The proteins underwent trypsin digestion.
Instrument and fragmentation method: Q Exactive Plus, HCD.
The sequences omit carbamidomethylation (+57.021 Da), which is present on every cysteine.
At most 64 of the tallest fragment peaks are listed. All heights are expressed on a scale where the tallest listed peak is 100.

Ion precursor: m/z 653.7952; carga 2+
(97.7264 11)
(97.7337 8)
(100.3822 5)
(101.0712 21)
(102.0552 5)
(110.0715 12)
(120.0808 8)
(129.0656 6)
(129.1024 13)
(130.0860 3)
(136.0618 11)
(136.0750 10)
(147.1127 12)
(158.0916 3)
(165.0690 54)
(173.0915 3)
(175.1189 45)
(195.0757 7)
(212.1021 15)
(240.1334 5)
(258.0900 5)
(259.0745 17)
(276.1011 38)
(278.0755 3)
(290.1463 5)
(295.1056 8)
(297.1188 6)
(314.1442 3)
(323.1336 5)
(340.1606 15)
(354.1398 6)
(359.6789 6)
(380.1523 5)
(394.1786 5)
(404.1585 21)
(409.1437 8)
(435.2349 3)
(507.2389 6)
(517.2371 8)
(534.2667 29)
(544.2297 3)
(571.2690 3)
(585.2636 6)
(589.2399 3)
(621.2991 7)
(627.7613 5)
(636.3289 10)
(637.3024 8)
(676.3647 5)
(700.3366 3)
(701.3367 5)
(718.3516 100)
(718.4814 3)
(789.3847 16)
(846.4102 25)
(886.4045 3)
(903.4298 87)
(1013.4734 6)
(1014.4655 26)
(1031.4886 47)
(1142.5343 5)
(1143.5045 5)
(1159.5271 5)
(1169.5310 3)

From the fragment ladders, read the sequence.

The precursor's neutral mass is 1305.576 Da, given m/z 653.7952 and charge 2+.

y series (read from the C-terminus; start 19.018, water plus a proton):
y1 175.1189: +156.1011 = R
y2 290.1463: +115.0274 = D
y4 534.2667: +244.1204 = a gap that may be F + P, or L/I + M (this step gives no order)
y5 621.2991: +87.0324 = S
y6 718.3516: +97.0525 = P
y7 789.3847: +71.0331 = A
y8 846.4102: +57.0255 = G
y9 903.4298: +57.0196 = G
y10 1031.4886: +128.0588 = Q
Step from the final y ion to the whole peptide (MH+): 275.09 = a gap that may be M(+15.99) + Q (this step gives no order)

Stepping through the b ions from the N-terminus, beginning from a proton (1.007):
b2 276.1011: +275.0938 = a gap that may be M(+15.99) + Q (this step gives no order)
b3 404.1585: +128.0574 = Q
b? 589.2399: +185.0814 = a gap that may be A + N, or G + Q (this step gives no order)

These steps get as far as <gap 275.0938>QGGAPS<gap 244.1204>DR, leaving the gaps open.

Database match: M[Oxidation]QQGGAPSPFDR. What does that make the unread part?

M[Oxidation]Q weighs 275.094, for the gap of 275.0938.
PF weighs 244.121, for the gap of 244.1204.
Calculated mass 1305.577 Da; observed 1305.576 Da.

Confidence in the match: 99%
Marked peaks: 175.1189 y1+, 290.1463 y2+, 534.2667 y4+, 621.2991 y5+, 718.3516 y6+, 359.6789 y6++, 789.3847 y7+, 846.4102 y8+, 903.4298 y9+, 1031.4886 y10+, 276.1011 b2+, 404.1585 b3+, 589.2399 b6+, 158.0916 y1-NH3+, 517.2371 y4-NH3+, 700.3366 y6-H2O+, 886.4045 y9-NH3+, 1013.4734 y10-H2O+, 1014.4655 y10-NH3+, 507.2389 y10-H2O++, 571.2690 y11-H2O++, 212.1021 b2-CH4SO+, 258.0900 b2-H2O+, 259.0745 b2-NH3+, 340.1606 b3-CH4SO+, 129.0656 internal-GA, 314.1442 internal-QQG, 101.0712 immonium Q, 120.0808 immonium F